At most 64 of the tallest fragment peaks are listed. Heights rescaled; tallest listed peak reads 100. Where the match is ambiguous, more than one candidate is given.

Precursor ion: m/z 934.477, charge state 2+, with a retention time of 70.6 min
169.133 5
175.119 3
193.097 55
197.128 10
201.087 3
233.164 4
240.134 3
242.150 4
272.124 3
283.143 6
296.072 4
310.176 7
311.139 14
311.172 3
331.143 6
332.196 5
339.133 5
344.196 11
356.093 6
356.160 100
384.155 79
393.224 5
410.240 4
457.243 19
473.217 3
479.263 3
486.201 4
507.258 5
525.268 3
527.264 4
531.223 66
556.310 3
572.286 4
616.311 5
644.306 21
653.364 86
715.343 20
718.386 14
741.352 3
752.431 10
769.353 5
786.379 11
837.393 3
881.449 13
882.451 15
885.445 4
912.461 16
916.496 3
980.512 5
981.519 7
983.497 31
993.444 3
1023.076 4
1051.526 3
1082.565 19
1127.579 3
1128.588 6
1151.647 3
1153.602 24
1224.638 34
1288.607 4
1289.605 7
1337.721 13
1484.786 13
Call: [Carbamidomethyl]-YYFIAAVAC[Carbamidomethyl]VPVFYK - medium, 75%
Neutral mass: 1866.939 Da
Matched peaks:
y2	310.176
y3	457.243
y4	556.310
y5	653.364
y6	752.431
y7	912.461
y8	983.497
y9	1082.565
y10	1153.602
y11	1224.638
y12	1337.721
y13	1484.786
b2	384.155
b3	531.223
b4	644.306
b5	715.343
b6	786.379
b7	885.445
a1	193.097
a2	356.160
a4	616.311
int VP-CO	169.133
int VP	197.128
int AAV	242.150
int YF-CO	283.143
int YF	311.139
int VAC[Carbamidomethyl]	331.143
int FIA	332.196
int PVF	344.196
int PVFY	507.258

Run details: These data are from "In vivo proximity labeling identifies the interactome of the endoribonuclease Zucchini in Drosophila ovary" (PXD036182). Derived from Drosophila melanogaster. Conditions of this sample: material: ovary; extract: streptavidin-enriched biotinylated peptides. The proteins had been digested by trypsin. Spectra were acquired by HCD fragmentation; the instrument was Orbitrap Eclipse.